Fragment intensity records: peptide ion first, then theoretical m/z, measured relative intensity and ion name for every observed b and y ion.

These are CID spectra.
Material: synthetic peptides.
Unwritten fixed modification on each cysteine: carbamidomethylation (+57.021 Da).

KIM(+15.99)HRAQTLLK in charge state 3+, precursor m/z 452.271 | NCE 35
147.113;82 <y1>
242.186;16 <b2>
260.197;33 <y2>
415.266;33 <y7²⁺>
441.242;279 <b7²⁺>
474.329;33 <y4>
483.796;115 <y8²⁺>
491.766;33 <b8²⁺>
526.281;82 <b4>
548.308;246 <b9²⁺>
557.313;360 <y9²⁺>
604.850;999 <b10²⁺>
613.856;868 <y10²⁺>

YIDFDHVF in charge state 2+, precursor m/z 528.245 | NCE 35
166.086;50 <y1>
265.155;10 <y2>
277.155;280 <b2>
392.182;70 <b3>
396.172;20 <b6²⁺>
402.214;10 <y3>
445.706;150 <b7²⁺>
446.714;50 <y7²⁺>
517.241;40 <y4>
664.309;80 <y5>
779.336;999 <y6>
791.336;30 <b6>
890.404;130 <b7>
892.420;30 <y7>

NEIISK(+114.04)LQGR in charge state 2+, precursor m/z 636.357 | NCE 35
232.140;190 <y2>
244.093;240 <b2>
357.177;739 <b3>
358.214;90 <y5²⁺>
360.199;240 <y3>
401.730;40 <y6²⁺>
456.761;20 <b7²⁺>
458.272;70 <y7²⁺>
470.261;160 <b4>
473.283;340 <y4>
514.814;250 <y8²⁺>
520.790;20 <b8²⁺>
549.301;10 <b9²⁺>
557.293;70 <b5>
579.336;549 <y9²⁺>
715.421;200 <y5>
799.431;110 <b6>
802.453;999 <y6>
912.515;150 <b7>
915.537;839 <y7>
1028.621;230 <y8>
1040.573;220 <b8>
1097.595;40 <b9>

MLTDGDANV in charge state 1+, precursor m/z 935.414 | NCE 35
303.166;20 <y3>
346.180;30 <b3>
461.206;110 <b4>
475.215;170 <y5>
518.228;50 <b5>
590.242;270 <y6>
633.255;450 <b6>
691.289;679 <y7>
704.292;719 <b7>
804.373;40 <y8>
818.335;999 <b8>

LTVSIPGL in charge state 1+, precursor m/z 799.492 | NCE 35
286.176;210 <y3>
314.207;16 <b3>
399.260;64 <y4>
401.239;64 <b4>
486.292;226 <y5>
514.324;999 <b5>
611.376;32 <b6>
668.398;226 <b7>
686.408;32 <y7>

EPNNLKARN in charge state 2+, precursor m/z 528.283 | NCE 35
289.162;45 <y2>
360.199;136 <y3>
415.236;182 <y7²⁺>
455.188;45 <b4>
462.257;454 <b8²⁺>
463.762;999 <y8²⁺>
488.294;151 <y4>
601.378;45 <y5>
715.421;45 <y6>
767.405;15 <b7>
923.506;15 <b8>

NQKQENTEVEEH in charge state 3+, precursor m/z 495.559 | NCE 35
156.077;34 <y1>
243.109;135 <b2>
257.119;17 <y4²⁺>
285.119;68 <y2>
314.656;34 <b5²⁺>
321.640;17 <y5²⁺>
371.204;68 <b3>
372.164;102 <y6²⁺>
414.162;169 <y3>
422.201;135 <b7²⁺>
429.185;51 <y7²⁺>
486.723;169 <b8²⁺>
513.230;457 <y4>
536.257;51 <b9²⁺>
557.736;51 <y9²⁺>
600.778;85 <b10²⁺>
621.784;999 <y10²⁺>
628.305;85 <b5>
642.273;288 <y5>
685.813;135 <y11²⁺>
742.348;119 <b6>
743.321;135 <y6>

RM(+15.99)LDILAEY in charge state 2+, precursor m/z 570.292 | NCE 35
182.081;100 <y1>
311.124;110 <y2>
379.715;10 <b6²⁺>
382.161;80 <y3>
415.234;190 <b7²⁺>
479.755;999 <b8²⁺>
495.245;60 <y4>
532.255;20 <b4>
645.339;80 <b5>
758.423;230 <b6>
829.460;370 <b7>
958.503;350 <b8>

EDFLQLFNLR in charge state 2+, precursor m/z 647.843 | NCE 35
245.077;60 <b2>
288.203;190 <y2>
331.703;10 <y5²⁺>
392.145;130 <b3>
402.246;609 <y3>
452.274;40 <y7²⁺>
505.229;160 <b4>
525.808;130 <y8²⁺>
549.314;999 <y4>
583.322;40 <y9²⁺>
633.288;280 <b5>
662.398;859 <y5>
746.372;280 <b6>
790.457;599 <y6>
893.440;210 <b7>
903.541;160 <y7>
1007.483;90 <b8>
1050.609;90 <y8>
1120.567;70 <b9>

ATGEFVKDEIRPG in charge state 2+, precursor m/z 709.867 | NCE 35
329.193;80 <y3>
359.156;30 <b4>
407.725;30 <y7²⁺>
442.277;320 <y4>
457.259;10 <y8²⁺>
489.232;20 <b9²⁺>
506.225;60 <b5>
530.793;130 <y9²⁺>
571.320;240 <y5>
595.314;40 <y10²⁺>
605.293;70 <b6>
623.825;999 <y11²⁺>
672.351;30 <b12²⁺>
674.349;150 <y12²⁺>
686.347;430 <y6>
733.388;20 <b7>
814.442;569 <y7>
848.415;140 <b8>
913.510;290 <y8>
977.457;220 <b9>
1060.579;180 <y9>
1090.542;60 <b10>
1246.643;80 <y11>